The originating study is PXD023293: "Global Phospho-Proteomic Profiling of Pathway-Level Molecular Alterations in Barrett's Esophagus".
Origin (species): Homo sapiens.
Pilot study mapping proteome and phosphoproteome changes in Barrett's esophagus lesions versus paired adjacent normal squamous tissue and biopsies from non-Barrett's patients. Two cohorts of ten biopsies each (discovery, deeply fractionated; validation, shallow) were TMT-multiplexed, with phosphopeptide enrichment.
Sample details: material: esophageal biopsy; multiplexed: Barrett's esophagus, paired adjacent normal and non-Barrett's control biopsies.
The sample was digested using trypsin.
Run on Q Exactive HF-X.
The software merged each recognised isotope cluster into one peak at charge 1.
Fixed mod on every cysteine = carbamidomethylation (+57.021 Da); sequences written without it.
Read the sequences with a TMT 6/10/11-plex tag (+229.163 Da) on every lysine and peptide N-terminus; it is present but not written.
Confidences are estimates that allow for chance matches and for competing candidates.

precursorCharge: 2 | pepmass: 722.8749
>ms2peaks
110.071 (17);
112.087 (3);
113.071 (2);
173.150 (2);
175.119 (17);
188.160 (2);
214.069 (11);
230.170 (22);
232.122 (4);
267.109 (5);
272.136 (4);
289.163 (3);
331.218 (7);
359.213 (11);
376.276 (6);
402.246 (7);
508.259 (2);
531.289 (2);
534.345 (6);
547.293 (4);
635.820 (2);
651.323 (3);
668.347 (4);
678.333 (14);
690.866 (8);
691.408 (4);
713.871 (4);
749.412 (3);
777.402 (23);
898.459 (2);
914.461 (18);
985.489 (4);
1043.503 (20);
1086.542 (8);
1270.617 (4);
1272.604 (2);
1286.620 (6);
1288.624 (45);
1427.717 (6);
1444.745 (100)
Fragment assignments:
y1+ 175.119
y2+ 289.163
y3+ 402.246
y4+ 531.289
y5+ 668.347
y7+ 898.459
y8+ 985.489
y9+ 1086.542
b1+ 359.213
b3+ 547.293
b4+ 678.333
b5+ 777.402
b6+ 914.461
b7+ 1043.503
b9++ 635.820
y2-NH3+ 272.136
y5-NH3+ 651.323
y6-H2O+ 749.412
a1+ 331.218
precursor-H2O++ 713.871
precursor+ 1444.745
internal-HE 267.109
H immonium 110.071
R-NH3 immonium 112.087
intact tag 230.170
Suggested sequence: ETSMVHELNR
Reliability: 99%
Also possible: none
Modifications: only the fixed ones; Formula: C57[13C]4H102N17[15N]O20S; Share of listed intensity explained: 73%; Bonds covered: 9 of 9; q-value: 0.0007; From protein: Protein transport protein Sec61 subunit alpha isoform 1 (SEC61A1, P61619)